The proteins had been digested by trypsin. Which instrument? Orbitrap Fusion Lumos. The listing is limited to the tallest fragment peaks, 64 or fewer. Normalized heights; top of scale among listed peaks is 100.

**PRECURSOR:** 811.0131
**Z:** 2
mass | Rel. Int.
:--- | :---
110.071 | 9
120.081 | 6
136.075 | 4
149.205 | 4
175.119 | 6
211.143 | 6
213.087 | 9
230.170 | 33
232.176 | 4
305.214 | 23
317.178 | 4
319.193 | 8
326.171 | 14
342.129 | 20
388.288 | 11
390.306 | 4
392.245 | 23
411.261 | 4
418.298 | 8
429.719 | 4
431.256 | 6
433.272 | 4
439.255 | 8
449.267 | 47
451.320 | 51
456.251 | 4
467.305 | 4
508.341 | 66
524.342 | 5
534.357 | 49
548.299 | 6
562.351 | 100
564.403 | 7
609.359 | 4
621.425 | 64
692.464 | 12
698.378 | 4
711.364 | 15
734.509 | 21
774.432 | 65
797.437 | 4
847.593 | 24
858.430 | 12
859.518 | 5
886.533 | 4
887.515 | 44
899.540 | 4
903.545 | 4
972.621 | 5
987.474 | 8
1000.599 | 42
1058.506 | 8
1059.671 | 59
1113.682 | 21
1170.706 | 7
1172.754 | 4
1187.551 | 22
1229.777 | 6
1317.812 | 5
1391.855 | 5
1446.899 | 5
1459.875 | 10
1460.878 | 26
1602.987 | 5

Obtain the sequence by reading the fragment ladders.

The precursor ion at m/z 811.0131 carries charge 2+, so its neutral mass is 1620.012 Da.

Start at 19.018 (water plus a proton) and follow the y series from the C-terminus:
y1 451.320: +432.302 = K(+304.21)
y2 508.341: +57.021 = G
y3 621.425: +113.084 = L/I
y4 734.509: +113.084 = L/I
y5 847.593: +113.084 = L/I
y7 1059.671: +212.078 = a mass that would fit D + P
y8 1172.754: +113.083 = L/I
y9 1229.777: +57.023 = G
Taking the last y ion from MH+ leaves 391.24 = S with the terminal +304.21

Reading the b ions from the N-terminus, with a proton (1.007) as the start:
b1 392.245: +391.238 = S with the terminal +304.21
b2 449.267: +57.022 = G
b3 562.351: +113.084 = L/I
b5 774.432: +212.081 = a mass that would fit D + P
b6 887.515: +113.083 = L/I
b7 1000.599: +113.084 = L/I
b8 1113.682: +113.083 = L/I
b9 1170.706: +57.024 = G
What remains between the final b ion and the whole peptide (MH+, less water)? 432.30 = K(+304.21)

Putting the steps together: (+304.21)-SGL<212.081>LLLGK(+304.21). This is not a full sequence. Any L could be I.

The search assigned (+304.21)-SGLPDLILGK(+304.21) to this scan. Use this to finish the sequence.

212.081: PD, 212.080 by calculation
The peptide's calculated mass is 1620.011 Da.

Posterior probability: 0.99
Marked peaks: 451.320 (y1) | 508.341 (y2) | 621.425 (y3) | 734.509 (y4) | 847.593 (y5) | 1059.671 (y7) | 1172.754 (y8) | 1229.777 (y9) | 392.245 (b1) | 449.267 (b2) | 562.351 (b3) | 774.432 (b5) | 887.515 (b6) | 1000.599 (b7) | 1113.682 (b8) | 1170.706 (b9) | 431.256 (b2-H2O) | 534.357 (a3) | 859.518 (a6) | 211.143 (LP internal) | 213.087 (PD internal) | 326.171 (LPD internal) | 439.255 (LPDL internal) | 609.359 (PDLILG internal) | 305.214 (cleaved tag)